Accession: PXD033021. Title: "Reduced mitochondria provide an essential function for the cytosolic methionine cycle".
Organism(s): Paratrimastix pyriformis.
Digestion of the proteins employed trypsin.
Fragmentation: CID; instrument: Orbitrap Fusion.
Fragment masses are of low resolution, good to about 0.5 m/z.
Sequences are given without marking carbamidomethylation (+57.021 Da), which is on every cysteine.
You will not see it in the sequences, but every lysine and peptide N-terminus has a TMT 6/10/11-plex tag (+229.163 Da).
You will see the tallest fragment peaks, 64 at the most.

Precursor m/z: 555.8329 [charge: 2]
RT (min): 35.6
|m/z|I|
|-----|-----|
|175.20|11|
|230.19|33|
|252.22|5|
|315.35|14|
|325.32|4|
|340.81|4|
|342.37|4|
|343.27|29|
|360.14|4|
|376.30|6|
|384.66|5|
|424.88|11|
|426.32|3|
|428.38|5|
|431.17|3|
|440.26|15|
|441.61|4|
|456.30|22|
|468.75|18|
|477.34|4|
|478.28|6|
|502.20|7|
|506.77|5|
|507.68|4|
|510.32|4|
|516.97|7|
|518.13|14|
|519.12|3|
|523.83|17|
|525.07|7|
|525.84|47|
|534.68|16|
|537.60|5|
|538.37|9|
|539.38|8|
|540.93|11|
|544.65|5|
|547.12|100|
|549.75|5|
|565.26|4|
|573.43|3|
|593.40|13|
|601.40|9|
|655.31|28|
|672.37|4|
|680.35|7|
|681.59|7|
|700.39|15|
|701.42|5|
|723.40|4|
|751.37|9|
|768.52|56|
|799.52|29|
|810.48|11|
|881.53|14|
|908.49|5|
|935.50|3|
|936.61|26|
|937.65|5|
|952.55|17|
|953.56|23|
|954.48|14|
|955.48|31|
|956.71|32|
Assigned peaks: {"175.20": "y1", "360.14": "y3", "431.17": "y4", "518.13": "y5", "655.31": "y6", "768.52": "y7", "343.27": "b1", "456.30": "b2", "593.40": "b3", "680.35": "b4", "440.26": "b6++", "936.61": "b7", "468.75": "b7++", "315.35": "a1", "428.38": "a2", "751.37": "y7-NH3 or b5", "547.12": "prec-H2O++", "519.12": "y5 iso1", "937.65": "b7 iso1"}
Call: IIHSAQGR 99%
Elemental formula: C45[13C]4H84N15[15N]O13
Monoisotopic mass: 1109.6508 Da
Error: +0.4 ppm
Matched intensity: 45%
Species: Paratrimastix pyriformis
Order not shown by the fragments: none